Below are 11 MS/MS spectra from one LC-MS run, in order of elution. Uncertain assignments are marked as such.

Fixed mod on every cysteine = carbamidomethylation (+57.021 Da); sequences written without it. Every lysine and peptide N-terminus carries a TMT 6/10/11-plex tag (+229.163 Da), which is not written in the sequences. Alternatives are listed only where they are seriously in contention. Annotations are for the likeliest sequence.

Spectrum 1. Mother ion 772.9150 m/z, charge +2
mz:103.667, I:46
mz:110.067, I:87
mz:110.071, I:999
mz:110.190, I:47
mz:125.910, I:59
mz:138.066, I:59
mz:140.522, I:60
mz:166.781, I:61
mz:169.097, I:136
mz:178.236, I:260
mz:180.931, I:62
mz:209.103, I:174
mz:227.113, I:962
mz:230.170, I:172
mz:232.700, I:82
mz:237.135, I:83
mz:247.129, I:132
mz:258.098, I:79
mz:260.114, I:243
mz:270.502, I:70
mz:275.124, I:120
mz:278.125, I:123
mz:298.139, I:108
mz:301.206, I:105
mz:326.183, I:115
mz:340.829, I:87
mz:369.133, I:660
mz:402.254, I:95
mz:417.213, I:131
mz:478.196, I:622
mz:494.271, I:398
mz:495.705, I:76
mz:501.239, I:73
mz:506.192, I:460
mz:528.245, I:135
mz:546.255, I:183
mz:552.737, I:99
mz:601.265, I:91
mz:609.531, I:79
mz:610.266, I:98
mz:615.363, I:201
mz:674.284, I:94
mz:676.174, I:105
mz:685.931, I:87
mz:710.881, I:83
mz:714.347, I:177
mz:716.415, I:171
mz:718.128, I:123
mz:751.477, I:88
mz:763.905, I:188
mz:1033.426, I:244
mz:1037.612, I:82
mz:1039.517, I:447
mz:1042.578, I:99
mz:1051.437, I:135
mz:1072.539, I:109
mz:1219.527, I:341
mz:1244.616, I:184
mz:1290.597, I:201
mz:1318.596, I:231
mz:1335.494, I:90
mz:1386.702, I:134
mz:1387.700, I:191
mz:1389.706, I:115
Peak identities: 1072.54 (y(12)); 1244.62 (y(14) +TA); 301.21 (b(1) +A); 402.25 (b(2) +T); 615.36 (b(5) +AAA); 716.42 (b(6) +T); 1042.58 (b(10)); 714.35 (y(8)-H2O); 763.91 (prec-H2O++); 230.17 (tag ion)
ID: ATAAATPASAGPSSR
Estimated confidence: 90%
Also possible: none found
Formula: C61[13C]4H110N19[15N]O23; Matched intensity: 13%; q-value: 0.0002; Residues whose order the peaks leave open: P7-A10, G11-R15

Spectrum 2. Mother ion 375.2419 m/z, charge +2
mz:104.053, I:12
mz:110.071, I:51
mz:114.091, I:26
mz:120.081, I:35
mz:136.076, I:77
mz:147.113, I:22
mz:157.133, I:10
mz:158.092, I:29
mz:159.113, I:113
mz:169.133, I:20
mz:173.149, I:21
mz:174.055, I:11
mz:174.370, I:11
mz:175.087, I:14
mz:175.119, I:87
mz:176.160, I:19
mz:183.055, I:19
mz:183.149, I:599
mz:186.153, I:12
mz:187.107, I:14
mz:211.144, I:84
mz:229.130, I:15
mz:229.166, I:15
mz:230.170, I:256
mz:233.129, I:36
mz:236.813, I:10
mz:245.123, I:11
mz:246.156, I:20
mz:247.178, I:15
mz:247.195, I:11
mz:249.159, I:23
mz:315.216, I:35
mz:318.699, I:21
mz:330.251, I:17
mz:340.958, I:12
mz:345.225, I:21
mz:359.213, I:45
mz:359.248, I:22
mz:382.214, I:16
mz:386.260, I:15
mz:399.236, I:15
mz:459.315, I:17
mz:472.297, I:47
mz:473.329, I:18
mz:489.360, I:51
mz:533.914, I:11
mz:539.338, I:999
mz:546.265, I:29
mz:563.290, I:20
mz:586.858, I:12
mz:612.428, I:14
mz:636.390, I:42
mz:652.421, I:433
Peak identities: none
ID: unidentified

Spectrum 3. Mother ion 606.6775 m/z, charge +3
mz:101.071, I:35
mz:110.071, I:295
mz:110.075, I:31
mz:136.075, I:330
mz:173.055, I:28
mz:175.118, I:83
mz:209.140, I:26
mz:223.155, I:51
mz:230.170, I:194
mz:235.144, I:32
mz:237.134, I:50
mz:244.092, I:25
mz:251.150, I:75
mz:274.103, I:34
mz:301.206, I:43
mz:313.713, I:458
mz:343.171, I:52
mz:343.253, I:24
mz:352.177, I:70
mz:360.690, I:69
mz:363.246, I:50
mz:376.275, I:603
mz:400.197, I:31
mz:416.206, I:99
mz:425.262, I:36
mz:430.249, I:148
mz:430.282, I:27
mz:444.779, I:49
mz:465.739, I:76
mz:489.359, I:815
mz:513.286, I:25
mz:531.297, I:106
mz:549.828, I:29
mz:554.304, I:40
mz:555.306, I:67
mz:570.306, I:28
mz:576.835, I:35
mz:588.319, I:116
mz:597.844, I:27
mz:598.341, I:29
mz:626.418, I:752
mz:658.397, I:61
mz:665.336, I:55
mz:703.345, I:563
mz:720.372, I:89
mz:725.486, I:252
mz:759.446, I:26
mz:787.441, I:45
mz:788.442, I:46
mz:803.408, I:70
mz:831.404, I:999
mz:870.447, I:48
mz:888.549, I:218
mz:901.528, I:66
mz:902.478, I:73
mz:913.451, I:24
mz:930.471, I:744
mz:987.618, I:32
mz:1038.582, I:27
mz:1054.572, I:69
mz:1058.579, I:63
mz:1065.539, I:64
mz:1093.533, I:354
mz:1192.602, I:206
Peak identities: none
ID: not identified

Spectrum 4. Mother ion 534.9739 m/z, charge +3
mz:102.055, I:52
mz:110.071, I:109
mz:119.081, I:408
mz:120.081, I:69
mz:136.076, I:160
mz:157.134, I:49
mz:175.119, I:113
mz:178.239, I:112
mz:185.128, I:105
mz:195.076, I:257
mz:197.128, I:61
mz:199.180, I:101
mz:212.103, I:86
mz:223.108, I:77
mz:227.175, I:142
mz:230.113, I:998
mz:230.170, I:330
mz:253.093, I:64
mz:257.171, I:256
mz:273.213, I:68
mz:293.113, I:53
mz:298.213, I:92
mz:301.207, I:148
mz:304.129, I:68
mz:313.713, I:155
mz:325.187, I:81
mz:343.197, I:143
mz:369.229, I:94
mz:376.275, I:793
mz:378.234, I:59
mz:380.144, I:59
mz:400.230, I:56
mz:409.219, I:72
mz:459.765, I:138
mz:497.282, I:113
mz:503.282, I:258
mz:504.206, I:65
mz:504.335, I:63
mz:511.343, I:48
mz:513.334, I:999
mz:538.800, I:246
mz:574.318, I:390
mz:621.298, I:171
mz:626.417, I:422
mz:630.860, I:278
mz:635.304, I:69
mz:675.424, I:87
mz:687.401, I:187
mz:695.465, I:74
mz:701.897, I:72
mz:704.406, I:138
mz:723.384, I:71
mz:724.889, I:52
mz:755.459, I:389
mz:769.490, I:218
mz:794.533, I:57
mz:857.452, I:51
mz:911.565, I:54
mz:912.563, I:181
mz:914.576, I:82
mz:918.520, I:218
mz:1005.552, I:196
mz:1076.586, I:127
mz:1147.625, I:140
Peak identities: none
ID: no confident match

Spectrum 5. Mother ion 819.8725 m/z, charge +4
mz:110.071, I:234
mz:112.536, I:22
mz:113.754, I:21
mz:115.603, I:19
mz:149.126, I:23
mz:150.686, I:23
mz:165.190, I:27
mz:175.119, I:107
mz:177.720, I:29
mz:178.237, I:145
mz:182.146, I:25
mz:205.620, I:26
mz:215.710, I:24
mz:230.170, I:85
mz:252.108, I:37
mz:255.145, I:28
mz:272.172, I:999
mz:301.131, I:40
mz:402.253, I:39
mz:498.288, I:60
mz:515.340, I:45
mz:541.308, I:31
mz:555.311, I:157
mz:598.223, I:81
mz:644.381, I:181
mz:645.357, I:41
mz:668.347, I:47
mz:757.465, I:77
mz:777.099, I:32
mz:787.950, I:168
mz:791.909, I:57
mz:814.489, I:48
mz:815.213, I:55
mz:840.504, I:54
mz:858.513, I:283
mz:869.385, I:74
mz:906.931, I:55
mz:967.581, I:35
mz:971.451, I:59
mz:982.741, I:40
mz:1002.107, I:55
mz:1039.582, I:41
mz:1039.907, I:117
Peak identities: none
ID: unassigned

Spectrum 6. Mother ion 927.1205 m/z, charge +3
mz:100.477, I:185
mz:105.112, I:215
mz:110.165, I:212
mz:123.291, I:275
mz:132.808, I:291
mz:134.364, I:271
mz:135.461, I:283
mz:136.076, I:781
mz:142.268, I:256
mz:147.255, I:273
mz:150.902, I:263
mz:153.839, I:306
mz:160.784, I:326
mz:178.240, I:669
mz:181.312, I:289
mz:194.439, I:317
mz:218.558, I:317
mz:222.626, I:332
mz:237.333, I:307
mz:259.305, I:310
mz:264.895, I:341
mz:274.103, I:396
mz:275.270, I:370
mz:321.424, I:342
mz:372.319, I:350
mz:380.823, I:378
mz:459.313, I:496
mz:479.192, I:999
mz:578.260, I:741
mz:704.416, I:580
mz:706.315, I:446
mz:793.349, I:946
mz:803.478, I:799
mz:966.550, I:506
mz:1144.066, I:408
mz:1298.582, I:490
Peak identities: none
ID: not identified

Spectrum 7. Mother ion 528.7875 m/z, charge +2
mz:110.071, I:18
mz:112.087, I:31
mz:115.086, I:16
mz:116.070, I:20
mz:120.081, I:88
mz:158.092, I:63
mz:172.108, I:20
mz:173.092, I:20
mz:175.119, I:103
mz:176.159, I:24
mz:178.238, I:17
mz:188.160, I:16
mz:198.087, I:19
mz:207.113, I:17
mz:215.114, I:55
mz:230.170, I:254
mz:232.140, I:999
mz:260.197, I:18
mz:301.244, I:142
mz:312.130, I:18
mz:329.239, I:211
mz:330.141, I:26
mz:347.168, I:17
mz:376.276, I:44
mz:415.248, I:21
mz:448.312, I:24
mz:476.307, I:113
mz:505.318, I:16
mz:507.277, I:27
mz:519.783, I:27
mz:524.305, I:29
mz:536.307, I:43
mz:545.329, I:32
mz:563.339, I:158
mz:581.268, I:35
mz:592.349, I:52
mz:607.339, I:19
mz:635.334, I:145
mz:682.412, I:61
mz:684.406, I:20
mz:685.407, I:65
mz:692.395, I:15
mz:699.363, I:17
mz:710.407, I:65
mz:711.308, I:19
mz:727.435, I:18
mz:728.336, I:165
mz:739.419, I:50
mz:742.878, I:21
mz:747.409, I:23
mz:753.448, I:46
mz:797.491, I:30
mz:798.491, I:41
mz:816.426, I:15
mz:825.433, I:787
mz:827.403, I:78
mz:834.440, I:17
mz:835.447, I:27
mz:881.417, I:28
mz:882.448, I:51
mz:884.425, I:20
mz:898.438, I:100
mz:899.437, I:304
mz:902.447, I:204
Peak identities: 175.12 (y(1) +R); 232.14 (y(2) +G); 347.17 (y(3) +D); 581.27 (y(5) +SF); 728.34 (y(6) +F); 329.24 (b(1) +V); 476.31 (b(2) +F); 563.34 (b(3) +S); 710.41 (b(4) +F); 825.43 (b(5) +D); 882.45 (b(6) +G); 158.09 (y(1)-NH3); 215.11 (y(2)-NH3); 330.14 (y(3)-NH3); 711.31 (y(6)-NH3); 545.33 (b(3)-H2O); 692.40 (b(4)-H2O); 301.24 (a(1)); 448.31 (a(2)); 682.41 (a(4)); 519.78 (prec-H2O++); 112.09 (imm(R-NH3)); 120.08 (imm(F)); 230.17 (tag ion)
ID: VFSFDGR
Estimated confidence: 99%
Also possible: none found
Formula: C46[13C]4H74N11[15N]O13; Matched intensity: 67%; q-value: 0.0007; Residues whose order the peaks leave open: none

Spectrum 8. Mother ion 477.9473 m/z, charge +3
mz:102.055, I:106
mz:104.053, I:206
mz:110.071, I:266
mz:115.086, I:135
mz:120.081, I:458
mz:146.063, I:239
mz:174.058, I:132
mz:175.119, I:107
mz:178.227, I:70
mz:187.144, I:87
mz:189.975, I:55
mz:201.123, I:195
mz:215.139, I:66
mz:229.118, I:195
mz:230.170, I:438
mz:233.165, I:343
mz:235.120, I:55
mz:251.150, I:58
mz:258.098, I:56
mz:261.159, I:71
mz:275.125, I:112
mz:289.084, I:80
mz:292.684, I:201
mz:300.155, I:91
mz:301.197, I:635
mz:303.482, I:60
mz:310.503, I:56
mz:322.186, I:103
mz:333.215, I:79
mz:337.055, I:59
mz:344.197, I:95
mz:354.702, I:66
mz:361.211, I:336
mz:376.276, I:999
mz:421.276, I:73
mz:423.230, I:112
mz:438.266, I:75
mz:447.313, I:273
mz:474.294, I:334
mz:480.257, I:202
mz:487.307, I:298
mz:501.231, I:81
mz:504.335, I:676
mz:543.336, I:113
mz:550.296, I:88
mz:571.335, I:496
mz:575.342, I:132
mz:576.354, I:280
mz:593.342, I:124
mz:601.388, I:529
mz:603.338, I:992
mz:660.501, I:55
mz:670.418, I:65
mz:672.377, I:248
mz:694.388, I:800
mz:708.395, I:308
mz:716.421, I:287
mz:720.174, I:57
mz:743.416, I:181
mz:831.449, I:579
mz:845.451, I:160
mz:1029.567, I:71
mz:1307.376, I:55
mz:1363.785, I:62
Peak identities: 376.28 (y(1) +K); 504.34 (y(2) +Q); 601.39 (y(3) +P); 301.20 (y(3)++); 361.21 (b(1) +M); 474.29 (b(2) +L); 603.34 (b(3) +E); 716.42 (b(4) +L); 831.45 (b(5) +D); 487.31 (y(2)-NH3); 292.68 (y(3)-NH3++); 333.22 (a(1)); 575.34 (a(3)); 201.12 (LD-CO internal); 229.12 (LD internal); 102.06 (imm(E)); 104.05 (imm(M)); 230.17 (tag ion)
ID: MLELDPQK
Estimated confidence: 99%
Also possible: none found
Formula: C58[13C]8H112N12[15N]2O18S; Matched intensity: 51%; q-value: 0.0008; Residues whose order the peaks leave open: none

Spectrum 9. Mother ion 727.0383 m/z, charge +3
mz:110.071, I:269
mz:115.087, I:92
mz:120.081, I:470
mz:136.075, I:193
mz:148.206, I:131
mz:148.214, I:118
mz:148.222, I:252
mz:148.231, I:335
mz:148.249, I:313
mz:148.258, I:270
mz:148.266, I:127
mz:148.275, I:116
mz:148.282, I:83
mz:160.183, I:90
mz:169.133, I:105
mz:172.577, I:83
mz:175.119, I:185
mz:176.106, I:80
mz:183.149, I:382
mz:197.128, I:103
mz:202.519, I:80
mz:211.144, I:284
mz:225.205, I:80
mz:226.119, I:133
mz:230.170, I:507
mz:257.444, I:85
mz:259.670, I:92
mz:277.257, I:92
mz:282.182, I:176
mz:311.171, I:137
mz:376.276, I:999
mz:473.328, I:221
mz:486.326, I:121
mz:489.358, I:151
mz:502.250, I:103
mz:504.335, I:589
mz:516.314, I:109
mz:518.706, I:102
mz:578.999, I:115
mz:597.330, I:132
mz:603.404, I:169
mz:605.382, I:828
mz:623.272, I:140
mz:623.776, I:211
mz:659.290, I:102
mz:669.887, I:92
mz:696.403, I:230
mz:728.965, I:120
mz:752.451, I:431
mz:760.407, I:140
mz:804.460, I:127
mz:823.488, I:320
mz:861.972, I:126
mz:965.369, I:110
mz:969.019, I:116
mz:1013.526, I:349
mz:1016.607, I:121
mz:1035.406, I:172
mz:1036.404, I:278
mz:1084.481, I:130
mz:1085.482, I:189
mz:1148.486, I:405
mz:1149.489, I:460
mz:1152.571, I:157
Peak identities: none
ID: no confident match

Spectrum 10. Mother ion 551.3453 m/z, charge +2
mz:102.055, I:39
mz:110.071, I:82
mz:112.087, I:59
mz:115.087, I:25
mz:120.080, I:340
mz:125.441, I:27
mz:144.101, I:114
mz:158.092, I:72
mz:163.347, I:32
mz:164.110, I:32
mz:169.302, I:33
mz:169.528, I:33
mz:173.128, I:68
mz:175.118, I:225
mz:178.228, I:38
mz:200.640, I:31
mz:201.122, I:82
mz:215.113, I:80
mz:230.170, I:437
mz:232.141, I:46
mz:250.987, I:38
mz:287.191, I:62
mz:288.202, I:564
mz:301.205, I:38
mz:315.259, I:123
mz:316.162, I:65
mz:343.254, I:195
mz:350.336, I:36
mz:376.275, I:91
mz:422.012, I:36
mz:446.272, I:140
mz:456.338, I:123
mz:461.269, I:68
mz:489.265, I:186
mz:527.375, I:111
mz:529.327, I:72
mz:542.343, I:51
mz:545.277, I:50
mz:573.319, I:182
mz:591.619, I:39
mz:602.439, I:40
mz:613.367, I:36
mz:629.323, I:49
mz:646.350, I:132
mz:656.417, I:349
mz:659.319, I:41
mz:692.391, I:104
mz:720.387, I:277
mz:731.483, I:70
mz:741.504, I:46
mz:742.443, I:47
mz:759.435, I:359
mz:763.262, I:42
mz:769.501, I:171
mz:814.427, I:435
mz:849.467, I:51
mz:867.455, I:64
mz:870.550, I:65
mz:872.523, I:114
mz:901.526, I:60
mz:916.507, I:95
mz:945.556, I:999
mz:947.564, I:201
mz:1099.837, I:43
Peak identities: 175.12 (y(1) +R); 232.14 (y(2) +G); 646.35 (y(6)); 759.44 (y(7) +L); 343.25 (b(1) +L); 456.34 (b(2) +L); 741.50 (b(5) +LAT); 870.55 (b(6) +E); 158.09 (y(1)-NH3); 215.11 (y(2)-NH3); 629.32 (y(6)-NH3); 315.26 (a(1)); 542.34 (prec-H2O++); 102.06 (imm(E)); 112.09 (imm(R-NH3)); 230.17 (tag ion)
ID: LLLATEGR
Estimated confidence: 60%
Also possible: none found

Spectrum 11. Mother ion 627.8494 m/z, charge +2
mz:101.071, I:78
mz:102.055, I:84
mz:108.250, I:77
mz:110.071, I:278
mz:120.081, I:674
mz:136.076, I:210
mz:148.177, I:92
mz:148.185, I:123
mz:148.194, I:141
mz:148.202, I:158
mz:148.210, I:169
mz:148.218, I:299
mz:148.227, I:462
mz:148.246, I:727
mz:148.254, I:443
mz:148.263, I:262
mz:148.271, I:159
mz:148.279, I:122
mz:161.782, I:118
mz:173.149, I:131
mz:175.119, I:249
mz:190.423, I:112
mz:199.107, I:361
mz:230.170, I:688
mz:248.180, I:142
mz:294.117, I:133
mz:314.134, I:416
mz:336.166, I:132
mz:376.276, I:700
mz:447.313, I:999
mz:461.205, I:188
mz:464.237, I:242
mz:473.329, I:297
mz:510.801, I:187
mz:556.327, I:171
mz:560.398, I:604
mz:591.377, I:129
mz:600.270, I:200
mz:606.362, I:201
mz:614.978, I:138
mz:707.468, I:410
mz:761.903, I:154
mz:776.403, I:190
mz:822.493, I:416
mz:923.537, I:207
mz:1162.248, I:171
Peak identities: none
ID: no confident match

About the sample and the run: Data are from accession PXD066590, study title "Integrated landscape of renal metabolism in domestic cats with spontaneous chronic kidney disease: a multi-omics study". The sample is from Felis catus. Experimental condition: material: kidney medulla. Digestion: trypsin. Source instrument: Orbitrap Fusion Lumos.